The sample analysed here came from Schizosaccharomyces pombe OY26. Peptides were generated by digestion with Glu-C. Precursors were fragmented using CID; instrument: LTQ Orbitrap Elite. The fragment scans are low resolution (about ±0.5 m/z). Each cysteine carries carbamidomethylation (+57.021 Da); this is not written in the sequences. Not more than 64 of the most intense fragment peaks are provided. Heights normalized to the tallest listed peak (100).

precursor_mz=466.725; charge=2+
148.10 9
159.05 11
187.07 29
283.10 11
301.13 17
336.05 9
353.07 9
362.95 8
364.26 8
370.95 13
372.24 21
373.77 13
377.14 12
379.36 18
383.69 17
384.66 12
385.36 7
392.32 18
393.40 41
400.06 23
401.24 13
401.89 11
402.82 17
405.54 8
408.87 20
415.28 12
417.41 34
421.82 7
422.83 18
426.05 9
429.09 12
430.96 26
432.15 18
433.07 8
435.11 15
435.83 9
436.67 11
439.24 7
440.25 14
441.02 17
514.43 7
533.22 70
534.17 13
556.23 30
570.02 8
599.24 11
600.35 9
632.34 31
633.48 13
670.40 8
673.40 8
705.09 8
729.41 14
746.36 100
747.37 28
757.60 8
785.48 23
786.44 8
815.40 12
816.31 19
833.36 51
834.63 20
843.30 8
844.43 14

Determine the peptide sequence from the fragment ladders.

With a charge of 2+, the precursor at m/z 466.725 amounts to 931.435 Da as a neutral molecule.

y ladder from the C-terminus, baseline water + proton = 19.018:
y1 148.10: +129.08 = E
y3 377.14: +229.04 = a gap consistent with D + N, or K/Q + T
y4 533.22: +156.08 = R
y5 632.34: +99.12 = V
y6 746.36: +114.02 = N
y7 833.36: +87.00 = S
Intact peptide (MH+) less the final y ion: 99.08 = V

b ladder, starting at 1.007 for a proton, read from the N-terminus:
b(n) 187.07: +186.06 = a gap consistent with W, or A + D, or E + G, or S + V
b(n) 301.13: +114.06 = N
b(n) 556.23: +255.10 = a gap consistent with R + V
b(n) 670.40: +114.17 = N
b(n) 785.48: +115.08 = D
Final b -> MH+ less water: 128.95 = E

The match is the peptide VSNVRNDE. Its calculated mass is 931.436 Da.

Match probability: 99%
Peak annotations:
m/z 148.10: y1
m/z 159.05: a2
m/z 187.07: b2
m/z 283.10: b3-H2O
m/z 301.13: b3
m/z 373.77: y6^2
m/z 377.14: y3
m/z 393.40: b7^2
m/z 417.41: y7^2
m/z 533.22: y4
m/z 534.17: y4 M+1
m/z 556.23: b5
m/z 632.34: y5
m/z 633.48: y5 M+1
m/z 670.40: b6
m/z 746.36: y6
m/z 747.37: y6 M+1
m/z 785.48: b7
m/z 786.44: b7 M+1
m/z 815.40: y7-H2O
m/z 816.31: y7-NH3
m/z 833.36: y7